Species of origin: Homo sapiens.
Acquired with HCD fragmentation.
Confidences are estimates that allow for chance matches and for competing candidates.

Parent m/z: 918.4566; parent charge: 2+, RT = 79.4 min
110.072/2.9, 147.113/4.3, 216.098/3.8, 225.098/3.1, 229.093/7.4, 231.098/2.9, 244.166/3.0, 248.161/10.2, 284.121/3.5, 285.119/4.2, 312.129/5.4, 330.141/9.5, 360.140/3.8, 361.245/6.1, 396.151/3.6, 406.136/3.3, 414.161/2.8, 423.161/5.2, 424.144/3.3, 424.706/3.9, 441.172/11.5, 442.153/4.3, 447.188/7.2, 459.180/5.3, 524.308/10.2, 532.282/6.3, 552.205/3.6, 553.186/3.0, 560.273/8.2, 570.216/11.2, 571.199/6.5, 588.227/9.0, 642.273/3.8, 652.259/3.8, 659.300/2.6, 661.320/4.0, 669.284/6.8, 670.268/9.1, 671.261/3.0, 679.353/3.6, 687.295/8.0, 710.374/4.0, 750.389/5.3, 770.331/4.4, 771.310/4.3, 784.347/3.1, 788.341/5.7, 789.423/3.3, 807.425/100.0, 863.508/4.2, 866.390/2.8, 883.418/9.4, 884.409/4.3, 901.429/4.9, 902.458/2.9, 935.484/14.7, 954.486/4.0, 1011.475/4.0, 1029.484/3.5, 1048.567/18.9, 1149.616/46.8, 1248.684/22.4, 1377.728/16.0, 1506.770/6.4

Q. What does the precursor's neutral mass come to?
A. That works out to 1834.899 Da: (m/z − 1.00728) × 2.

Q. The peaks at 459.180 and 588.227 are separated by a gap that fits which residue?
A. The gap comes to 129.047. The residue that fits is glutamate (E), residue mass 129.043.

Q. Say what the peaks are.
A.
147.11  y1
248.16  y2
361.25  y3
524.31  y4
710.37  y6
807.43  y7
935.48  y8
1048.57  y9
1149.62  y10
1248.68  y11
1377.73  y12
1506.77  y13
229.09  b3
330.14  b4
459.18  b5
588.23  b6
687.30  b7
788.34  b8
901.43  b9
1029.48  b10
312.13  b4-18
441.17  b5-18
442.15  b5-17
570.22  b6-18
571.20  b6-17
669.28  b7-18
670.27  b7-17
770.33  b8-18
771.31  b8-17
883.42  b9-18
1011.48  b10-18
659.30  a7
216.10  internal NT
231.10  internal TQ[Deamidated]
360.14  internal TQ[Deamidated]E
447.19  internal PGEY
560.27  internal PGEYI
661.32  internal PGEYIT

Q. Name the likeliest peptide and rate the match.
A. GGNTQ[Deamidated]EVTLQPGEYITK (firm, 99%)

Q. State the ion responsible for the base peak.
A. m/z 807.425 is due to y7, that is, the last 7 residues (PGEYITK), charge 1+.

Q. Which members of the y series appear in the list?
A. y1, y2, y3, y4, y6, y7, y8, y9, y10, y11, y12 and y13.

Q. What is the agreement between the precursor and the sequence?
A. Computed m/z 918.4547, giving +2.1 ppm error.

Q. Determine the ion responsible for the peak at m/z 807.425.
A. The ion at m/z 807.425 is y7, corresponding to the last 7 residues (PGEYITK), charge 1+.